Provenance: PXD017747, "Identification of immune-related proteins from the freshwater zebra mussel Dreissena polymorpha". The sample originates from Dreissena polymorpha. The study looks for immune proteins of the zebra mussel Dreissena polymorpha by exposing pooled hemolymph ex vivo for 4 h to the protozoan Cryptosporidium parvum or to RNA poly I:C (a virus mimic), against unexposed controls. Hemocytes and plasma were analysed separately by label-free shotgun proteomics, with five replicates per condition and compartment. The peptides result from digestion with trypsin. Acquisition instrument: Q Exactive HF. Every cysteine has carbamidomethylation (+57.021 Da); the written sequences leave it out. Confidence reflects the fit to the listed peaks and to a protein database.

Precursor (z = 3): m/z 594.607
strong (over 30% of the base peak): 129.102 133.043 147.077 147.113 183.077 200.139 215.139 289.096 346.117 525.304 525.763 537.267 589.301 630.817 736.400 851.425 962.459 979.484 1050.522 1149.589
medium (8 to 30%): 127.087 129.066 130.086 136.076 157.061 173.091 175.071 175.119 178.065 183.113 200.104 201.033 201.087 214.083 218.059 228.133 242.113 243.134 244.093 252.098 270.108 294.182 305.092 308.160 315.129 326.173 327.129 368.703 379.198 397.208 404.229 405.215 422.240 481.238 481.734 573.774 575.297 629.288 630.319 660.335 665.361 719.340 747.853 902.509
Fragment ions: 147.113 -> y1, 294.182 -> y2, 422.240 -> y3, 537.267 -> y4, 665.361 -> y5, 736.400 -> y6, 368.703 -> y6^2+, 851.425 -> y7, 979.484 -> y8, 1050.522 -> y9, 525.763 -> y9^2+, 1149.589 -> y10, 575.297 -> y10^2+, 719.340 -> y12^2+, 747.853 -> y13^2+, 201.087 -> b2, 129.102 -> y1-18, 130.086 -> y1-17, 404.229 -> y3-18, 405.215 -> y3-17, 962.459 -> y8-17, 481.238 -> y8-18^2+, 481.734 -> y8-17^2+, 630.319 -> y11-18^2+, 630.817 -> y11-17^2+, 183.077 -> b2-18, 270.108 -> b3-18, 327.129 -> b4-18, 173.091 -> a2, 147.077 -> internal SS-28, 157.061 -> internal SS-18, 175.071 -> internal SS, 200.104 -> internal AQ, 200.139 -> internal AK, 218.059 -> internal GC, 228.133 -> internal QV, 244.093 -> internal QD, 289.096 -> internal CQ, 305.092 -> internal SGC, 315.129 -> internal AQD, 346.117 -> internal GCQ, 133.043 -> C(cam) immonium
Assignment: [Acetyl]-ASSGCQVAQDAKDQFK, 99%
Molecular formula: C73H116N22O28S; Calculated mass: 1780.8050 Da; Explained intensity: 71%; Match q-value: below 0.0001; From protein: ADF-H domain-containing protein (DPMN_093834, A0A9D4R1D6); Residues: 2-17; Measured neutral mass: 1780.799 Da